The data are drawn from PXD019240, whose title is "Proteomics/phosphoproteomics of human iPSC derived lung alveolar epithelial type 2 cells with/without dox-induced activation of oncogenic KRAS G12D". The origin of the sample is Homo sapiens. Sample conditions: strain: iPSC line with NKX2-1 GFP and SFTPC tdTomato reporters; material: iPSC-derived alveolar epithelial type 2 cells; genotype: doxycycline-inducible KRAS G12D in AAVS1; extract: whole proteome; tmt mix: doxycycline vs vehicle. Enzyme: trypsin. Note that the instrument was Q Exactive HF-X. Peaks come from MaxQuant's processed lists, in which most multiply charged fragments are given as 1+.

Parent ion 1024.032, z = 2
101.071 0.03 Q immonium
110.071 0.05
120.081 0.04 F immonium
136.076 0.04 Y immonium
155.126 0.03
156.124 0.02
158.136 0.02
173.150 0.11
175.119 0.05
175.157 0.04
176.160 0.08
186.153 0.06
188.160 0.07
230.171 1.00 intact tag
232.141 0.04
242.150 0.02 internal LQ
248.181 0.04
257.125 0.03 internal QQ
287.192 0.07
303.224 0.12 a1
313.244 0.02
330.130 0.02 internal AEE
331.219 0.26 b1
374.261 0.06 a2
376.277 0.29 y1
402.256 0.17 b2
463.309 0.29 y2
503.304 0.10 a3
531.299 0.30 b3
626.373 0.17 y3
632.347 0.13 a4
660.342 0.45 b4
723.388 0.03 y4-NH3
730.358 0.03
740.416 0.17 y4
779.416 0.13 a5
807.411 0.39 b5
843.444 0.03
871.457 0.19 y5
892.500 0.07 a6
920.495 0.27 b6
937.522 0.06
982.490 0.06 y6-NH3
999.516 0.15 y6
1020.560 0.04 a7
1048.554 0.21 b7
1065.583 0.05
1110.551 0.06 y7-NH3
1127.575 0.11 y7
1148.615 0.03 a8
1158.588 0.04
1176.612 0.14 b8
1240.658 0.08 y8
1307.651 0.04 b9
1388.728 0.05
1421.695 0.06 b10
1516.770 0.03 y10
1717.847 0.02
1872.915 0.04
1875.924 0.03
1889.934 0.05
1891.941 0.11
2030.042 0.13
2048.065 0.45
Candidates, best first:
1. (tmt)-TAEEFLQQMNYSK(tmt), 99%
Modified residues: a TMT 6/10/11-plex tag on the N-terminus and a TMT 6/10/11-plex tag on K13
Molecular formula: C85[13C]8H145N19[15N]2O28S
Calculated monoisotopic mass: 2046.0498 Da
Cleavages seen: 12 of 12
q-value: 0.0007
Source protein: Scinderin (SCIN, Q9Y6U3)
Neutral mass: 2046.049 Da